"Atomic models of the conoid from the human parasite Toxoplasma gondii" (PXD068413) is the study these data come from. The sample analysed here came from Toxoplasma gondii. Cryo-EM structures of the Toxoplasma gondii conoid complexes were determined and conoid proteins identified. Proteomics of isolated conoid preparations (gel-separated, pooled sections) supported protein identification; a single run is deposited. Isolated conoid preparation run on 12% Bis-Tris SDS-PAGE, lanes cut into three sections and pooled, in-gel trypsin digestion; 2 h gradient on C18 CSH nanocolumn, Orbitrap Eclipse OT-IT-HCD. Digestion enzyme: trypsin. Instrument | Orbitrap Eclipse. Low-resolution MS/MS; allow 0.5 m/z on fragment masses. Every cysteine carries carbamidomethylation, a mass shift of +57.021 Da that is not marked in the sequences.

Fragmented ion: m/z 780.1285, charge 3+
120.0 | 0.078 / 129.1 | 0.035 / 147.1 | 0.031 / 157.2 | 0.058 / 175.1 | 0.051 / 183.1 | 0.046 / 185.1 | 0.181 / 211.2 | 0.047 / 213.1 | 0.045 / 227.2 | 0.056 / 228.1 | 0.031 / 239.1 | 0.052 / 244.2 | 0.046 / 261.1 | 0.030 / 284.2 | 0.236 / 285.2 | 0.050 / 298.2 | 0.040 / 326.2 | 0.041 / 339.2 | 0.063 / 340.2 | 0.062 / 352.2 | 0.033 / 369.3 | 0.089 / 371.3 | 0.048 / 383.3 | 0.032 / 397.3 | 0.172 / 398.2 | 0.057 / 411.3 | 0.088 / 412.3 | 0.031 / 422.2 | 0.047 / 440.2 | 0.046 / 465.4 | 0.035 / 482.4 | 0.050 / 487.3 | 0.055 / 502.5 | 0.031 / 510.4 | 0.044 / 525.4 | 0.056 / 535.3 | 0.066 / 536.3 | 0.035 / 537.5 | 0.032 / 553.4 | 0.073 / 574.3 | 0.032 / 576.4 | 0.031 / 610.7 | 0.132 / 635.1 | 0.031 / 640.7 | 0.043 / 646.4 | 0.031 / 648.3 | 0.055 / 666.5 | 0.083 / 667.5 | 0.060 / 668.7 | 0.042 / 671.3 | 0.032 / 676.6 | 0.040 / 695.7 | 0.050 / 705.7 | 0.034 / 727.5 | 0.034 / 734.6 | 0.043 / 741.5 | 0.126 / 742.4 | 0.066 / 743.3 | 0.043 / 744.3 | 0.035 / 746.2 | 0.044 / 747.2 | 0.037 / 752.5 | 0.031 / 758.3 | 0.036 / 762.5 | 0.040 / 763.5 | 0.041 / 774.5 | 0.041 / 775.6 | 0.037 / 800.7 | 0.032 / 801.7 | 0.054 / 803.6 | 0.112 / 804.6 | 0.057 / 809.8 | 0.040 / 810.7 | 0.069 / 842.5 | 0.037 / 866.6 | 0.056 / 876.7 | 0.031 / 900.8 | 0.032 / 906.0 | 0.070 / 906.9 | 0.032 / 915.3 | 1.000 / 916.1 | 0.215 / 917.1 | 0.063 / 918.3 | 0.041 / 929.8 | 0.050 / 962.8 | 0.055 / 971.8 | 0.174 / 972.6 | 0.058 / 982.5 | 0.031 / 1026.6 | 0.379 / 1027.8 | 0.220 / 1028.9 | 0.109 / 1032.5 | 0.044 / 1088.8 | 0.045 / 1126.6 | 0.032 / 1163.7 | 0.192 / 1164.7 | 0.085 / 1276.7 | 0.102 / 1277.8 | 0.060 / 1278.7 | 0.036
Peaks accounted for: 175.1 y1 +R | 741.5 y7 | 842.5 y8 +T | 1026.6 y10 +PS | 1163.7 y11 +H | 1276.7 y12 +I | 866.6 y16(2+) | 915.3 y17(2+) +P | 610.7 y17(3+) | 185.1 b2 +LA | 284.2 b3 +V | 397.3 b4 +L | 510.4 b5 +L | 369.3 a4 | 971.8 y18(2+) or b19-H2O(2+) | 120.0 immonium F | 398.2 b4 13C | 742.4 y7 13C | 1027.8 y10 13C | 1164.7 y11 13C | 1277.8 y12 13C
Proposed peptide: LAVLLPLQTIIHPSTPPPAGFR (prob. 99%)
PTMs: none
Formula: C111H180N28O27
Mass error: +2.7 ppm
Matched intensity: 48%
Bond coverage: 11 of 21
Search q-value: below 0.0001
Observed mass: 2337.364 Da